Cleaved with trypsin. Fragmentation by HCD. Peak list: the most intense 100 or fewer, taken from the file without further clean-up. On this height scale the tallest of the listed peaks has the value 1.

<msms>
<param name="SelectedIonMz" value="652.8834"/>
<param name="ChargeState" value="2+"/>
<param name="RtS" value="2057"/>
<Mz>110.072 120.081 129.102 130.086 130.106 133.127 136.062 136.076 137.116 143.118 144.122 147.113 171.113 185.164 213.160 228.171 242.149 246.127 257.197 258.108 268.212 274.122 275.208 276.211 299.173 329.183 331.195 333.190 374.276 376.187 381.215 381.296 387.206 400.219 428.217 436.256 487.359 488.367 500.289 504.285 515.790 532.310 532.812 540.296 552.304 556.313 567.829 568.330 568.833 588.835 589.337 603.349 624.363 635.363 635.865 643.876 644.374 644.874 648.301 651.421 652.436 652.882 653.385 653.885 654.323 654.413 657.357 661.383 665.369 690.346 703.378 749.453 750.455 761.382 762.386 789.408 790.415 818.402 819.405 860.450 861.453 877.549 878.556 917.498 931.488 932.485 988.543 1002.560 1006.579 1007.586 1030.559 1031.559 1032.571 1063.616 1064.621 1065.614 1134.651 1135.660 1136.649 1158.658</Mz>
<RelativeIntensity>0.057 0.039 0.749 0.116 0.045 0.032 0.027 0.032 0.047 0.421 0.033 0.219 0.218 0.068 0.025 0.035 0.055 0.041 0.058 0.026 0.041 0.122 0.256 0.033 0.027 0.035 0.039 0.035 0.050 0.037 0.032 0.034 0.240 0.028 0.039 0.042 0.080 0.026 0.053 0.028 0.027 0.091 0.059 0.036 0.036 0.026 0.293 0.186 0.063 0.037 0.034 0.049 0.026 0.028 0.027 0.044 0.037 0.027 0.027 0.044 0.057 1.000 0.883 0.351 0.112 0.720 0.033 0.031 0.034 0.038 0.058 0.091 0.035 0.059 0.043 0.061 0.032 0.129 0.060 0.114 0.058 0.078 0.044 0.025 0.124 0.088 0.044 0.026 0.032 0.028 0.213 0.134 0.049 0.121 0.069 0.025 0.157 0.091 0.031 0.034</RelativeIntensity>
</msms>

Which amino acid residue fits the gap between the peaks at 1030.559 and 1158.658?
The step is 128.099; lysine (K) has residue mass 128.095 and matches it.

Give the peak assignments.
652.882 → precursor^2
653.385 → precursor^2 isotope
129.102 → y_1-H2O
143.118 → a_2
653.885 → precursor^2 2nd isotope
567.829 → y_10^2
275.208 → y_2
147.113 → y_1
171.113 → b_2
1030.559 → b_10
568.330 → y_10^2 isotope
1134.651 → y_10
1031.559 → b_10 isotope
818.402 → b_8
931.488 → b_9
1063.616 → y_9
130.086 → y_1-NH3
1135.660 → y_10 isotope
532.310 → y_9^2
749.453 → y_6
932.485 → b_9 isotope
487.359 → y_4
877.549 → y_7
1064.621 → y_9 isotope
185.164 → int IV-CO
568.833 → y_10^2 2nd isotope
819.405 → b_8 isotope
532.812 → y_9^2 isotope
257.197 → y_2-H2O
703.378 → b_7
242.149 → b_3
374.276 → y_3
1032.571 → b_10 2nd isotope
130.106 → y_1-H2O isotope
878.556 → y_7 isotope
643.876 → precursor-H2O^2
120.081 → immonium F
428.217 → b_5
376.187 → int FDI
644.374 → precursor-H2O^2 isotope
750.455 → y_6 isotope
228.171 → int VK
1158.658 → b_11
144.122 → a_2 isotope
276.211 → y_2 isotope
400.219 → a_5
504.285 → int KFDI
299.173 → b_4
644.874 → precursor-H2O^2 2nd isotope
258.108 → int AGE
624.363 → y_11^2
556.313 → b_6
1002.560 → a_10
213.160 → int IV

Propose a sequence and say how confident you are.
GIAGEKFDIVKK
P(correct): 0.99
Also possible: none

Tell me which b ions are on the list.
b2, b3, b4, b5, b6, b7, b8, b9, b10 and b11.

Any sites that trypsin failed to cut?
Missed sites: 2, after K6 and K11.

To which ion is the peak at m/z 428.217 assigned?
m/z 428.217: b_5, the first 5 residues (GIAGE), charge 1+.

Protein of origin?
Arfaptin-2 (ARFIP2, P53365), residues 87 to 98.